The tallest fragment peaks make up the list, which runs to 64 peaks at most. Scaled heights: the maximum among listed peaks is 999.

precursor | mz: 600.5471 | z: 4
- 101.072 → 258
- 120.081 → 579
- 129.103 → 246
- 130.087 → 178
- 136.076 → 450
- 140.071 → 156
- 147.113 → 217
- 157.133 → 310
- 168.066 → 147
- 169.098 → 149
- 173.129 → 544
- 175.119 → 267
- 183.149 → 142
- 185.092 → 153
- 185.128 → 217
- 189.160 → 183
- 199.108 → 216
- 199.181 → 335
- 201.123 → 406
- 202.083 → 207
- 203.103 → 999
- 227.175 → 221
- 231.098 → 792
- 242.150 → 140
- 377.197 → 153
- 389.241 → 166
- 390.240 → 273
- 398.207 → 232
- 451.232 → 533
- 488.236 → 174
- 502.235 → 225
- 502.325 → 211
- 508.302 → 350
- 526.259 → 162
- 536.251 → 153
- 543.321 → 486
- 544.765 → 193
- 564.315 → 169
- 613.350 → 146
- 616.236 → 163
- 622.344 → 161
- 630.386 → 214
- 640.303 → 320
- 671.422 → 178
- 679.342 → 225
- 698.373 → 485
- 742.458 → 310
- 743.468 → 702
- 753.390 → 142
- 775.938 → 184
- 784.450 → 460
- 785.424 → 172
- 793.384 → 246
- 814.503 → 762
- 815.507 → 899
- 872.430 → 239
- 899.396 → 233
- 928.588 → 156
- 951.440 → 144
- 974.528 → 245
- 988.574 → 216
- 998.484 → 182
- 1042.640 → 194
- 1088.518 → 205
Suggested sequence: TPEQC[+57.0215]PSVVSLLSESYNPHVR
Match probability: 90%
Other candidates: none found
Calculated monoisotopic mass: 2398.1587 Da; Mass error: +0.2 ppm; Bonds covered: 8 of 20; Order taken from the database: T1-P2, E3-C5, P6-V8, V9-L12, S13-E14, S15-Y16, P18-V20
Annotated peaks: 101.072 Imm-Q, 136.076 Imm-Y, 175.119 y1, 199.108 b2, 508.302 y4, 536.251 y9-NH3++, 544.765 y9++, 616.236 b5, 622.344 y5, 872.430 y7, 899.396 b8, 1088.518 y9

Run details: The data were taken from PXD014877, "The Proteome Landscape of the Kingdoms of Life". Recorded for this sample: organism: Gallus gallus; fraction: high-pH fraction 7. The digestion used trypsin. Instrument used: Q Exactive. Fragmentation used: HCD.